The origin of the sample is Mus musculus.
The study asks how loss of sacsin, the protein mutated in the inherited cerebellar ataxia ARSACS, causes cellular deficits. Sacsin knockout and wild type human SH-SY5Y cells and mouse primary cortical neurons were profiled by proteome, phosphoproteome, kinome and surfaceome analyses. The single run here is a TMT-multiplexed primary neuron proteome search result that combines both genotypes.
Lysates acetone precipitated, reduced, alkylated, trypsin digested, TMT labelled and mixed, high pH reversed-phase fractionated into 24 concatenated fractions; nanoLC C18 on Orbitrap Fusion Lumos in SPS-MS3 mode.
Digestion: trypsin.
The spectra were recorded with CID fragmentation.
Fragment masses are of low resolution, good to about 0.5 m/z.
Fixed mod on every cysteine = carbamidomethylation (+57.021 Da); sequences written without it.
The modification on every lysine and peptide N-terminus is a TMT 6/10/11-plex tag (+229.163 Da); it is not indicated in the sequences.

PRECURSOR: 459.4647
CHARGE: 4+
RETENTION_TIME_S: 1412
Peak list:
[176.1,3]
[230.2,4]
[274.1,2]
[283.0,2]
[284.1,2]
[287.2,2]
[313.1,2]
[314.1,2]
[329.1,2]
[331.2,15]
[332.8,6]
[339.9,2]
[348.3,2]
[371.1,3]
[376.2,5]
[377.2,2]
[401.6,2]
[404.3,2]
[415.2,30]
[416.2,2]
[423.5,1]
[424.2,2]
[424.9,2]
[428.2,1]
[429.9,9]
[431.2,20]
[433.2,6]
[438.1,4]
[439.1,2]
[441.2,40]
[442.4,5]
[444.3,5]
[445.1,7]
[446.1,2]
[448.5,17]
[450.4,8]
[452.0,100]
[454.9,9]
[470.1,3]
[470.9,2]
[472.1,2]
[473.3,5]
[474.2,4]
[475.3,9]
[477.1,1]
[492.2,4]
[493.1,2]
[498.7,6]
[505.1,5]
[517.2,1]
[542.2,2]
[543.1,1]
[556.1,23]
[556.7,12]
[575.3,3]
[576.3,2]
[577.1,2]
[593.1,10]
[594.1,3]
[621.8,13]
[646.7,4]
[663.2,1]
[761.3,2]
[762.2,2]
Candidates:
1) VYTMDGHCVACHR, probability 0.99
Precursor error: +1.2 ppm
Matched intensity: 18%
Backbone bonds with an ion: 6 of 12
Protein match: E3 ubiquitin-protein ligase TRIM32 (Trim32, Q8CH72)
Position in protein: 456-468
Taxon: Mus musculus
Precursor neutral mass: 1833.830 Da
Assigned peaks:
y3 472.1
y8(2+) 498.7
y9(2+) 556.1
y10(2+) 621.8
y10(3+) 415.2
b1 329.1
b2 492.2